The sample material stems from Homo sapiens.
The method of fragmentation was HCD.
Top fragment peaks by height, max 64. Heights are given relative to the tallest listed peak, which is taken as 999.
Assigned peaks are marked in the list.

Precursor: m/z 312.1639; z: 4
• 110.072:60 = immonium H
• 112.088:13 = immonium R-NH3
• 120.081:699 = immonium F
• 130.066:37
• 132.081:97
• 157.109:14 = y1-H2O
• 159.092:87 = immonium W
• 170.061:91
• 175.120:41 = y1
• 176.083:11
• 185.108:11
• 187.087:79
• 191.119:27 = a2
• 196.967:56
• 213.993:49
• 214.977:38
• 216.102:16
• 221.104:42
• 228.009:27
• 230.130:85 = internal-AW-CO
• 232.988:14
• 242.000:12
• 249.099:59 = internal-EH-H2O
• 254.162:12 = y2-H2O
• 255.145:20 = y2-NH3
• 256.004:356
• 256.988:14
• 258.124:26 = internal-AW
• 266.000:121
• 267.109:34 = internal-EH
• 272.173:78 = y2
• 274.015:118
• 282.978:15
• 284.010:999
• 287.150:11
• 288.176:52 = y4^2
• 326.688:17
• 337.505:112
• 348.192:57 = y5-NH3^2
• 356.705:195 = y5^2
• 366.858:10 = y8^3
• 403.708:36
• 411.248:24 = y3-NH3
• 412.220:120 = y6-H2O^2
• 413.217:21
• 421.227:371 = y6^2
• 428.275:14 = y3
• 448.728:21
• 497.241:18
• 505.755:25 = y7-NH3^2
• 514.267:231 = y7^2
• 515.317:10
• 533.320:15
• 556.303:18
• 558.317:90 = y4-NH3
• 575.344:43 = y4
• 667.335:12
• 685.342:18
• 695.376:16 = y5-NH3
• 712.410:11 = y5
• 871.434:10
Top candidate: FAWEHFRPR (99%)
Modifications: none | Calculated mass: 1244.6203 Da | Source protein: Opioid growth factor receptor (OGFR, Q9NZT2) | Precursor neutral mass: 1244.626 Da | Stretches of unproven order: none